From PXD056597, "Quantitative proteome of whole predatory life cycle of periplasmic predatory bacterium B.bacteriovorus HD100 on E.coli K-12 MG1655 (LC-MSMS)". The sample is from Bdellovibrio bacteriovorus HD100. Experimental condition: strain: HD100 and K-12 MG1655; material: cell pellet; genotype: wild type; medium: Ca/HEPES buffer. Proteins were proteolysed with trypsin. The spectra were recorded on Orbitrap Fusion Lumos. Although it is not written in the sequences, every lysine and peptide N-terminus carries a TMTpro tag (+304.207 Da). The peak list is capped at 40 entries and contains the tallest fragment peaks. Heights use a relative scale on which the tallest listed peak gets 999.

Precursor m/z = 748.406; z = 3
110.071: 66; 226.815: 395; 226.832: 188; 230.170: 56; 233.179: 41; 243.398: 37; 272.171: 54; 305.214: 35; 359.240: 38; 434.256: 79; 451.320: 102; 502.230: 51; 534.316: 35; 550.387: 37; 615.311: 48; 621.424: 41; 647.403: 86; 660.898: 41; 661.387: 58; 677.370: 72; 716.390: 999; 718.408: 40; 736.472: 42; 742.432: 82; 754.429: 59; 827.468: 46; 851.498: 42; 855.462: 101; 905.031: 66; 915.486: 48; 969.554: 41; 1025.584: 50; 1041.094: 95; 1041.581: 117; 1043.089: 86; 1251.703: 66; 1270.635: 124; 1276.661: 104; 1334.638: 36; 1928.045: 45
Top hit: AGLDGHHPEFQEAVK
Conf.: probable, 90%
Lower-ranked matches: none
Mods: only the fixed ones | Monoisotopic mass: 2242.1992 Da | Share of listed intensity explained: 17% | Observed mass: 2242.196 Da | Order taken from the database: A1-D4, P8-E9, F10-E12
Peaks accounted for: imm. H = 110.07; intact tag = 305.21; y1 = 451.32; y2 = 550.39; y3 = 621.42; b4 = 661.39; b5 = 718.41; a6 = 827.47; b6 = 855.46; y6 = 1025.58; y8 = 1251.70